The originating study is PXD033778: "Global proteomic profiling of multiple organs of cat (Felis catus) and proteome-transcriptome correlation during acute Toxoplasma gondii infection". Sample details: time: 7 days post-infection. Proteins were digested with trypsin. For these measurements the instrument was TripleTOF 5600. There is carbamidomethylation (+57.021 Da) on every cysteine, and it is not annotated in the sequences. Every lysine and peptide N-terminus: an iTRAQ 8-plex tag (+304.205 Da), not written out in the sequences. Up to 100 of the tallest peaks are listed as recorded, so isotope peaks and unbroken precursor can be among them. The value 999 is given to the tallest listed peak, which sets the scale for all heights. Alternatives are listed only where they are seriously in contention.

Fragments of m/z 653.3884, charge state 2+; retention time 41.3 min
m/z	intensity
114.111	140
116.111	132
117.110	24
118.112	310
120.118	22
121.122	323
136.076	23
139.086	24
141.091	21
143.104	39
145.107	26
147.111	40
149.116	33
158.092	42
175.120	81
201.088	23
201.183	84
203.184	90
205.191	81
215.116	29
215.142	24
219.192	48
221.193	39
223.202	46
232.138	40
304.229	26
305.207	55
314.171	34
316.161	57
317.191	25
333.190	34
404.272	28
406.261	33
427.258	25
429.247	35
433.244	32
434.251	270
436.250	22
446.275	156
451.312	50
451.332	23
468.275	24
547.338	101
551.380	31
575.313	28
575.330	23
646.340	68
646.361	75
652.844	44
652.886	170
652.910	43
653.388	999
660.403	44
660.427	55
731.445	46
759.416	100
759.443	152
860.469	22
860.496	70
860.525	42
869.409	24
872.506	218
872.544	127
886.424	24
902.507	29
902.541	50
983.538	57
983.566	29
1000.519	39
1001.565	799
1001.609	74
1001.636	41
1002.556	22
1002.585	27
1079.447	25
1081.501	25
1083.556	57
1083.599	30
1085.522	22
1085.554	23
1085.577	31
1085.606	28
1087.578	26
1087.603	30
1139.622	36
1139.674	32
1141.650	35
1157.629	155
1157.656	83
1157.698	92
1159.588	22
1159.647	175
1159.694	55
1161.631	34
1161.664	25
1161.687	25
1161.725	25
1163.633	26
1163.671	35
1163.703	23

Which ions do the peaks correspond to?
y1 at 175.12, y2 at 232.14, y3 at 333.19, y4 at 446.28, y5 at 575.31, y6 at 646.36, y7 at 759.44, y8 at 872.51, b1 at 434.25, b2 at 547.34, b3 at 660.43, b5 at 860.50, y1-NH3 at 158.09, y2-NH3 at 215.12, y3-NH3 at 316.16, y4-NH3 at 429.25, a1 at 406.26, parent++ at 653.39, internal LAE at 314.17, internal ILAE at 427.26, tag reporter at 114.11, tag reporter at 116.11, tag reporter at 117.11, tag reporter at 118.11, tag reporter at 120.12, tag reporter at 121.12

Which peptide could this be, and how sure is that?
EILAELTGR, 99%

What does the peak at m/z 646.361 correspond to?
m/z 646.361: y6, the last 6 residues (AELTGR), charge 1+.

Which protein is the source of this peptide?
Pyruvate dehydrogenase E1 component subunit alpha (PDHA1, A0ABI7VXN4), residues 140 to 148.

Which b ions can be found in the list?
b1, b2, b3 and b5.

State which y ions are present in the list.
y1, y2, y3, y4, y5, y6, y7 and y8.